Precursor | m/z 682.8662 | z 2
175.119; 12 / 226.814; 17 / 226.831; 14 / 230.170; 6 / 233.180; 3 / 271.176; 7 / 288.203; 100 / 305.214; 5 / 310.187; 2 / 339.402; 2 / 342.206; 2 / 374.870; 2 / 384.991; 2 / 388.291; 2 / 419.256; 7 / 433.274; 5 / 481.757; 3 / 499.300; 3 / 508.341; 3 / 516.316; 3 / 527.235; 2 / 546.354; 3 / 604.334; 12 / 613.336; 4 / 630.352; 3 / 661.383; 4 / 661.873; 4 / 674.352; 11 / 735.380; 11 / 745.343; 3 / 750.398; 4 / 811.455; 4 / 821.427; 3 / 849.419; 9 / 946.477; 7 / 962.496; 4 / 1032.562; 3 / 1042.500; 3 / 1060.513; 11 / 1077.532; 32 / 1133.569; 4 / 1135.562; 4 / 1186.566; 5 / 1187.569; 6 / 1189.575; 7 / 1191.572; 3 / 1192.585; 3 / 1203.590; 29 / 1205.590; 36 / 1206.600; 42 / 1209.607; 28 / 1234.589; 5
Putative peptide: (+304.21)-NGQMNLDLR (firm)
Formula: C50[13C]7H98N16[15N]2O18S
Precursor error: -1.8 ppm
Matched intensity: 47%
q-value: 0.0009
Organism: Bdellovibrio bacteriovorus
Observed mass: 1363.718 Da
Residues the ladder does not order: G2-Q3
Fragment matches:
175.119; 12 = y1+ / 226.814; 17 = ? / 226.831; 14 = ? / 230.170; 6 = ? / 233.180; 3 = ? / 271.176; 7 = y2-NH3+ / 288.203; 100 = y2+ / 305.214; 5 = whole tag / 310.187; 2 = ? / 339.402; 2 = ? / 342.206; 2 = ? / 374.870; 2 = ? / 384.991; 2 = ? / 388.291; 2 = ? / 419.256; 7 = b1+ / 433.274; 5 = ? / 481.757; 3 = ? / 499.300; 3 = ? / 508.341; 3 = ? / 516.316; 3 = y4+ / 527.235; 2 = ? / 546.354; 3 = ? / 604.334; 12 = b3+ / 613.336; 4 = y5-NH3+ / 630.352; 3 = y5+ / 661.383; 4 = ? / 661.873; 4 = ? / 674.352; 11 = parent-NH3++ / 735.380; 11 = b4+ / 745.343; 3 = ? / 750.398; 4 = ? / 811.455; 4 = ? / 821.427; 3 = a5+ / 849.419; 9 = b5+ / 946.477; 7 = y8+ / 962.496; 4 = b6+ / 1032.562; 3 = ? / 1042.500; 3 = ? / 1060.513; 11 = b7-NH3+ / 1077.532; 32 = b7+ / 1133.569; 4 = ? / 1135.562; 4 = ? / 1186.566; 5 = ? / 1187.569; 6 = ? / 1189.575; 7 = ? / 1191.572; 3 = ? / 1192.585; 3 = ? / 1203.590; 29 = ? / 1205.590; 36 = ? / 1206.600; 42 = ? / 1209.607; 28 = ? / 1234.589; 5 = ?

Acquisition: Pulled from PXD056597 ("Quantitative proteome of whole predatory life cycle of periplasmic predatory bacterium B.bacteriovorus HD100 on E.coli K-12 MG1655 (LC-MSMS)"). The sample under study is from Bdellovibrio bacteriovorus HD100. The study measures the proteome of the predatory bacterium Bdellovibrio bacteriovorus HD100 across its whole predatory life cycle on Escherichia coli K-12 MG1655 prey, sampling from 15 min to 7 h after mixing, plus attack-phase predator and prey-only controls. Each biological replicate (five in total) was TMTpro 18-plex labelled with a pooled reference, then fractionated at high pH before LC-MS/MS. Sample conditions: strain: HD100 and K-12 MG1655; material: cell pellet; genotype: wild type; medium: Ca/HEPES buffer. The protein sample was treated with trypsin for digestion. Instrument for these spectra: Orbitrap Fusion Lumos.